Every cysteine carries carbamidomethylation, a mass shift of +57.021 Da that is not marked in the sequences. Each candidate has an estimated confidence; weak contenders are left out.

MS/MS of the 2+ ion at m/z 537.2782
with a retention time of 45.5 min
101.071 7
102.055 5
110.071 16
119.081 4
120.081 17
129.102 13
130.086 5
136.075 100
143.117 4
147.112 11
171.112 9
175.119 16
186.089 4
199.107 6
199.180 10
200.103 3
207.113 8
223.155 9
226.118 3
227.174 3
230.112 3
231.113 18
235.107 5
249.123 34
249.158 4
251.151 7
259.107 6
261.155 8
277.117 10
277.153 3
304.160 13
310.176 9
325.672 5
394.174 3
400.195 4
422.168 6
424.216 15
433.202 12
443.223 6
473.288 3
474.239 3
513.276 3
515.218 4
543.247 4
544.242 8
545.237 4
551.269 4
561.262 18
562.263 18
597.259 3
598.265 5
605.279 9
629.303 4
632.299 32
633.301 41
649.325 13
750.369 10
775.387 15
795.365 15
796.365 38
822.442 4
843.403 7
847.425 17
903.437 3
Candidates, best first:
* VAQGIMNAGGR | 0.60
Neutral mass: 1072.542 Da
Peak assignments: 101.07 = imm. Q | 143.12 = a(2) | 171.11 = b(2) | 175.12 = y(1) | 474.24 = y(5) | 605.28 = y(6) | 775.39 = y(8) | 903.44 = y(9)

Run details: Protease used: trypsin. Fragmented using HCD.